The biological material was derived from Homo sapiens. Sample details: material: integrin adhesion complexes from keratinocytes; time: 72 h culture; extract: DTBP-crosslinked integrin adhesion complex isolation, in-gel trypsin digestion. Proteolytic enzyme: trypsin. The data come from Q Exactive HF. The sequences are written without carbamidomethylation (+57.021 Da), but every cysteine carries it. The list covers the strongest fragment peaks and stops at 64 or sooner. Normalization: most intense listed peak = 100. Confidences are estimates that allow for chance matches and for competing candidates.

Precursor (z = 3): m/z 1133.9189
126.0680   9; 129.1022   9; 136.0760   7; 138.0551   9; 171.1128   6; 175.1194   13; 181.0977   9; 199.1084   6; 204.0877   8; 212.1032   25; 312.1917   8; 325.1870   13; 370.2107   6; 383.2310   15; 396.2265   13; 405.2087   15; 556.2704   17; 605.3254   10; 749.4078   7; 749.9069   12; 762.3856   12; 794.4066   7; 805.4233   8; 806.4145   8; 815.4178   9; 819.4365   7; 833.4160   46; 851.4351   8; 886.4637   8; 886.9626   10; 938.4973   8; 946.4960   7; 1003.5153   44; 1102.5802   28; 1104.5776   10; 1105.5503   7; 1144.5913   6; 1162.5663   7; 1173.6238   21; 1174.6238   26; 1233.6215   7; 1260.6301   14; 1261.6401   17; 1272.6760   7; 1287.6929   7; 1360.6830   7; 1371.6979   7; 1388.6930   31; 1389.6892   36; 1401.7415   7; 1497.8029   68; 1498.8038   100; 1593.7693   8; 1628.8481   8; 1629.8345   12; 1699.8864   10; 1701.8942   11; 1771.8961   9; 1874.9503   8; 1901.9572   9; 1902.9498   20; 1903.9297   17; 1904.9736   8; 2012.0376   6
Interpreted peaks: 175.1194 is y1 | 312.1917 is internal PTL | 325.1870 is internal VQP | 383.2310 is internal PTLA | 396.2265 is internal PNIA | 405.2087 is y3 | 556.2704 is internal PSSGVQ | 605.3254 is y5 | 749.4078 is y14^2 | 749.9069 is y14^2+i | 762.3856 is b6 | 805.4233 is a7 | 806.4145 is y15-17^2 | 815.4178 is b7-18 | 833.4160 is b7 | 946.4960 is y8 | 1003.5153 is y9 | 1102.5802 is y10 | 1104.5776 is b21-18^2 | 1173.6238 is y11 | 1174.6238 is y11+i | 1260.6301 is b12 | 1261.6401 is b12+i | 1360.6830 is a13 | 1388.6930 is b13 | 1389.6892 is b13+i | 1497.8029 is y14 | 1498.8038 is y14+i | 1628.8481 is y15 | 1699.8864 is b16 | 1901.9572 is b18 | 1902.9498 is b18+i
Peptide call: ERESFLAPSSGVQPTLAMPNIAVGQNVTVTER as its M+1 isotope
Conf.: possible
Also possible: ERESFLAPSSGVQ[Deamidated]PTLAMPNIAVGQNVTVTER - unlikely
Observed mass: 3398.735 Da (M+1 peak)